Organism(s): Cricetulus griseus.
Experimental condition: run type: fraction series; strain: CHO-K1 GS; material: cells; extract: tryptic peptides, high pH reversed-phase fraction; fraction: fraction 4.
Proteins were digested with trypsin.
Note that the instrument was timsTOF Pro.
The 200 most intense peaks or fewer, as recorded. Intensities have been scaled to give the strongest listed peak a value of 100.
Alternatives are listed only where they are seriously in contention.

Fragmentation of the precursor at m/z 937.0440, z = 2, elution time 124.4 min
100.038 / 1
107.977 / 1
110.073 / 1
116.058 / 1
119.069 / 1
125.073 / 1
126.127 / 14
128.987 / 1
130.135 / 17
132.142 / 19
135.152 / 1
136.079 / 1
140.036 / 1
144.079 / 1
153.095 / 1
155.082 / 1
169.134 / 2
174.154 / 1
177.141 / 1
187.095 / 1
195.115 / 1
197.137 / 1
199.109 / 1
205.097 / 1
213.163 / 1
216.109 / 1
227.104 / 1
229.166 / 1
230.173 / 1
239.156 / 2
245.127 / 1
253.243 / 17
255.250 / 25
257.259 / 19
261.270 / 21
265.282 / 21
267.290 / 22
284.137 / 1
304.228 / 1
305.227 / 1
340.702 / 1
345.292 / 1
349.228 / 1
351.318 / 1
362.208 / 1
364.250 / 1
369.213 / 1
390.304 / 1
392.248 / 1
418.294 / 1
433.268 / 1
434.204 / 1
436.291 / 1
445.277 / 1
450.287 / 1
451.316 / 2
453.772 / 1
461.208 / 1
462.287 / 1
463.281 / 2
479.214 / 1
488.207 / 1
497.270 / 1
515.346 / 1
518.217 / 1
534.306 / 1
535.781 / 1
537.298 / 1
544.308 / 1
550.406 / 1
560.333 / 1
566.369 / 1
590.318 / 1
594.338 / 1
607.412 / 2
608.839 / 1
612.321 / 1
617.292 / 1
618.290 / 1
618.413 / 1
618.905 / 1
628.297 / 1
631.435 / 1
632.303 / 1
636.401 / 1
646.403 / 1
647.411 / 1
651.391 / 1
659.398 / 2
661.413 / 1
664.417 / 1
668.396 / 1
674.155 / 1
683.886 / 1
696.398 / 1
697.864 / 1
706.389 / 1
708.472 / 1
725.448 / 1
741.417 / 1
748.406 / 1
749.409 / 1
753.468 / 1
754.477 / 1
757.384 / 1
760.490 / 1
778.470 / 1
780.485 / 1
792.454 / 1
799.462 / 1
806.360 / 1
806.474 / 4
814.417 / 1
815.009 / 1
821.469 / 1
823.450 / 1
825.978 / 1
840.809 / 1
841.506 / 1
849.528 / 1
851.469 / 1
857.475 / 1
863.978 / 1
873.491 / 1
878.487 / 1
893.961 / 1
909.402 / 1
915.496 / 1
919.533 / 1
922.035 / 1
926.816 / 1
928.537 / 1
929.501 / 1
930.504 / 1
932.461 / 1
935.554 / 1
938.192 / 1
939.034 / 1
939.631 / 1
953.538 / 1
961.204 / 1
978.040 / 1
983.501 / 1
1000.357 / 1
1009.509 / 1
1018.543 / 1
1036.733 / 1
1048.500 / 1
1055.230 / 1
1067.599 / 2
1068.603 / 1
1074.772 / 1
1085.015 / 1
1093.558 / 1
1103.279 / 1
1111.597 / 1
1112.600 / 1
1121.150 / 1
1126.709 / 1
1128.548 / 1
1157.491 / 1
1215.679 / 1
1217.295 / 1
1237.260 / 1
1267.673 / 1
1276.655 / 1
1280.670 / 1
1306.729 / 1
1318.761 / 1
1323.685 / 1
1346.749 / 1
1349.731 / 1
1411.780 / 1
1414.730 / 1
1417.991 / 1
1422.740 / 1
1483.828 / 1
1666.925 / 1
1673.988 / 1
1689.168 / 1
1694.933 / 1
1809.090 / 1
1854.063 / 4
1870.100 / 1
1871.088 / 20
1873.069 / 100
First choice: (tmtpro)-SAPVFPESFGVK(tmtpro) - very likely, 90%
Mass error: +4.9 ppm; Cleavages seen: 10 of 11; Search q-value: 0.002; Observed mass: 1872.073 Da; Stretches of unproven order: P6-E7
Marked peaks:
126.127  reporter ion
130.135  reporter ion
132.142  reporter ion
135.152  reporter ion
364.250  a1+
392.248  b1+
445.277  b2-H2O+
451.316  y1+
463.281  b2+
534.306  y7++
560.333  b3+
607.412  y3+
659.398  b4+
741.417  y11++
754.477  y4+
778.470  a5+
806.474  b5+
841.506  y5+
928.537  precursor-NH3++
953.538  y6-NH3+
1067.599  y7+
1068.603  y7+ 13C
1323.685  b10+
1422.740  b11+
1873.069  precursor+